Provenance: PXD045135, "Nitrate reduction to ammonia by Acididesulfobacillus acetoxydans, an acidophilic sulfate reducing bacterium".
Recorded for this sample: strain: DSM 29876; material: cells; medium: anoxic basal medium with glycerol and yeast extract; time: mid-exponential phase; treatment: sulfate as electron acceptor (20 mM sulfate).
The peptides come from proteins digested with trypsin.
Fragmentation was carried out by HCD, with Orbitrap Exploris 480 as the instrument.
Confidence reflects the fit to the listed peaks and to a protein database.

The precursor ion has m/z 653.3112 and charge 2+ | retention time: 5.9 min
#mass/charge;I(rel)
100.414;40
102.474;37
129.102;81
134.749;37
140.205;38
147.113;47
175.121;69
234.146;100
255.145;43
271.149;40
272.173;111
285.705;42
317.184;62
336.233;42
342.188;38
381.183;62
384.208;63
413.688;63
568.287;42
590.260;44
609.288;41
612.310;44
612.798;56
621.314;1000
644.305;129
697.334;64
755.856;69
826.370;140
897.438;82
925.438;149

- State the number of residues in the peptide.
  11 residues.

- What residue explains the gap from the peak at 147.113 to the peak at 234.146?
  Taking the difference yields 87.033, in agreement with serine (S), residue mass 87.032.

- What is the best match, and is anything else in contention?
  NRAPEEEVM(+15.99)SK
Reliability: very high, 99%

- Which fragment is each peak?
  {"129.102": "y1-H2O", "147.113": "y1", "234.146": "y2", "271.149": "b2", "317.184": "y3-CH4SO", "342.188": "b3", "381.183": "y3", "413.688": "b7²⁺", "568.287": "b5", "609.288": "y5", "621.314": "precursor-CH4SO²⁺", "644.305": "precursor-H2O²⁺", "697.334": "b6", "826.370": "b7", "897.438": "a8", "925.438": "b8"}

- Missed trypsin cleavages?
  The peptide has 1, after R2.